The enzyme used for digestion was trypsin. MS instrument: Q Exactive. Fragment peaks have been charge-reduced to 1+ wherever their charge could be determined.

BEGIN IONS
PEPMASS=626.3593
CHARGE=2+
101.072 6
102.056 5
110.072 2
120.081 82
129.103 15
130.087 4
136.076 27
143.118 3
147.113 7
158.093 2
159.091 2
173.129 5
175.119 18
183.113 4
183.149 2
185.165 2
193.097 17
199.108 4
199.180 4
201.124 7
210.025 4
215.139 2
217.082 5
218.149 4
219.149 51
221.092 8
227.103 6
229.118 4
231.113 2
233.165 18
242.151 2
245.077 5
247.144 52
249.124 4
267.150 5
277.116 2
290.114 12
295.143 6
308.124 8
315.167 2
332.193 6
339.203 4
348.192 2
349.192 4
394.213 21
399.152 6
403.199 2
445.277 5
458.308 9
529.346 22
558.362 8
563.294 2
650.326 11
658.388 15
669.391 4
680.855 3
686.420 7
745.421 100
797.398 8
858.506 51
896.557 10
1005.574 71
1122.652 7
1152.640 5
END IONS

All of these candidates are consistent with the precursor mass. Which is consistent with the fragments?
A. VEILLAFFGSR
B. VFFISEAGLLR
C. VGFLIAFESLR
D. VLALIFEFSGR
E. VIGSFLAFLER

The answer is B, VFFISEAGLLR. Matched ions (b and y): 3 for A, 10 for B, 2 for C, 2 for D and 2 for E.

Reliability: 99%
Identified fragments: y1 = 175.12, y4 = 458.31, y5 = 529.35, y6 = 658.39, y7 = 745.42, y8 = 858.51, y9 = 1005.57, y10 = 1152.64, b2 = 247.14, b3 = 394.21, y1-NH3 = 158.09, a2 = 219.15, internal IS-CO = 173.13, internal IS-H2O = 183.11, internal IS = 201.12, internal SE = 217.08, internal AGL = 242.15, internal FF-CO = 267.15, internal FF = 295.14, internal FIS = 348.19, immonium E = 102.06, immonium F = 120.08